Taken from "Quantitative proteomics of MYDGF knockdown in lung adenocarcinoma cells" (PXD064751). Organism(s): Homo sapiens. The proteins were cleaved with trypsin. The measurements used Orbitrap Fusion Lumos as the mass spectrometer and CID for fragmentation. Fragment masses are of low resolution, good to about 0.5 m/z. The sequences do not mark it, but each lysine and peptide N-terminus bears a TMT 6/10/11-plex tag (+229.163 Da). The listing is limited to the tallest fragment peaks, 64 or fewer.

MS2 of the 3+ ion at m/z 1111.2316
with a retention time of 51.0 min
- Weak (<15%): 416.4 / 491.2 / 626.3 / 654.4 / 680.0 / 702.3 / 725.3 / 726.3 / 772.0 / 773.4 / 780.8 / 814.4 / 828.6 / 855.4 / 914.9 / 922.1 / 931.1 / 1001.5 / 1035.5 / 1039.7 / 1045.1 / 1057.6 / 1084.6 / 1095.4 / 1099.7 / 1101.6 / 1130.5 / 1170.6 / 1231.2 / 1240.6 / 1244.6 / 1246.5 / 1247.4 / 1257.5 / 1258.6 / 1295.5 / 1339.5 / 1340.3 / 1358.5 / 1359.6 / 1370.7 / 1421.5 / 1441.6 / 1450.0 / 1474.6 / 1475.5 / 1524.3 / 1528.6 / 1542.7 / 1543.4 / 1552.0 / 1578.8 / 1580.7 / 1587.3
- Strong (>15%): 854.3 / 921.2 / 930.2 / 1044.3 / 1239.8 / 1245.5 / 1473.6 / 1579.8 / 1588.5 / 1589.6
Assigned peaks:
y6: 702.3
y14^2: 773.4
y17^2 +SLL: 930.2
y19^2 +LD: 1044.3
y20^2 +D: 1101.6
y22^2 +FE: 1239.8
y26^2: 1450.0
b3 +GFG: 491.2
b4 +Y: 654.4
b5 +A: 725.3
b6 +E: 854.3
b7 +F: 1001.5
b8 +E: 1130.5
b9 +D: 1245.5
b10 +L: 1358.5
b11 +D: 1473.6
y7-17: 814.4
y10-17: 1170.6
y11-17: 1257.5
y12-17: 1370.7
y17-18^2: 921.2
b12-18: 1542.7
a4: 626.3
b5 iso1: 726.3
b6 iso1: 855.4
b9 iso1: 1246.5
y11-17 iso1: 1258.6
b10 iso1: 1359.6
b11 iso1: 1474.6
Possible sequences:
1. GFGYAEFEDLDSLLSALSLNEESLGNRR (0.99)
Modifications: only the fixed ones
Calculated mass: 3330.6571 Da
Mass error: +4.8 ppm
Explained intensity: 65%
Cleavages seen: 12 of 27
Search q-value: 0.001
From protein: Eukaryotic translation initiation factor 4B (EIF4B, P23588)
Organism: Homo sapiens
Observed mass: 3330.673 Da